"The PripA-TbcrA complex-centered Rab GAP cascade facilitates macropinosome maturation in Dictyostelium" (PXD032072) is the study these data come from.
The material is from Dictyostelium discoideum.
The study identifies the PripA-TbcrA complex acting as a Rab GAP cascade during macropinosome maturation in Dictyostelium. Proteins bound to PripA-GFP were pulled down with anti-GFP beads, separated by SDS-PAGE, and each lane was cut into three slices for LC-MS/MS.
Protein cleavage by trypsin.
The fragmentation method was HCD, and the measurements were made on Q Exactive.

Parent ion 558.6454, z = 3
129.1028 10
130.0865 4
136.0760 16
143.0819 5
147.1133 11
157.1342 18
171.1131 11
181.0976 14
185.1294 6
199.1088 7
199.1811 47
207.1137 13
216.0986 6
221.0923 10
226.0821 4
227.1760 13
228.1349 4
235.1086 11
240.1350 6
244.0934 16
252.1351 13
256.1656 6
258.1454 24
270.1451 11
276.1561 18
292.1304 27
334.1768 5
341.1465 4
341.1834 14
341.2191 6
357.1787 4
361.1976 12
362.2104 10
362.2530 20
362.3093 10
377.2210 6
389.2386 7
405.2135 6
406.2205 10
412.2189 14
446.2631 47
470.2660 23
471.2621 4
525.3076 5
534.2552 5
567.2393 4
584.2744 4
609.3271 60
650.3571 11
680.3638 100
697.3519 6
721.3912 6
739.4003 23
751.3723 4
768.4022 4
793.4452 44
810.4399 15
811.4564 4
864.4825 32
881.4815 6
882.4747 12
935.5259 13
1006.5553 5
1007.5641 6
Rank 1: IINEPTAAAIAYGLEK - 0.99
Precursor error: +6.4 ppm
Explained intensity: 86%
Bond coverage: 13 of 15
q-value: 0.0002
Measured neutral mass: 1672.914 Da
Peak identities:
  147.1133 y1
  276.1561 y2
  389.2386 y3
  446.2631 y4
  609.3271 y5
  680.3638 y6
  793.4452 y7
  864.4825 y8
  935.5259 y9
  1006.5553 y10
  227.1760 b2
  341.2191 b3
  470.2660 b4
  739.4003 b7
  810.4399 b8
  881.4815 b9
  129.1028 y1-H2O
  130.0865 y1-NH3
  258.1454 y2-H2O
  650.3571 b6-H2O
  721.3912 b7-H2O
  199.1811 a2
  143.0819 internal AA
  157.1342 internal AI-CO
  171.1131 internal GL
  181.0976 internal PT-H2O
  185.1294 internal AI
  199.1088 internal PT
  207.1137 internal AY-CO
  216.0986 internal NE-CO
  221.0923 internal YG
  226.0821 internal NE-H2O
  228.1349 internal IN
  235.1086 internal AY
  244.0934 internal NE
  252.1351 internal PTA-H2O
  256.1656 internal AAI
  270.1451 internal PTA
  292.1304 internal AYG
  334.1768 internal YGL
  341.1465 internal NEP
  341.1834 internal PTAA
  357.1787 internal INE
  405.2135 internal IAYG
  412.2189 internal PTAAA
  525.3076 internal PTAAAI
  136.0760 imm Y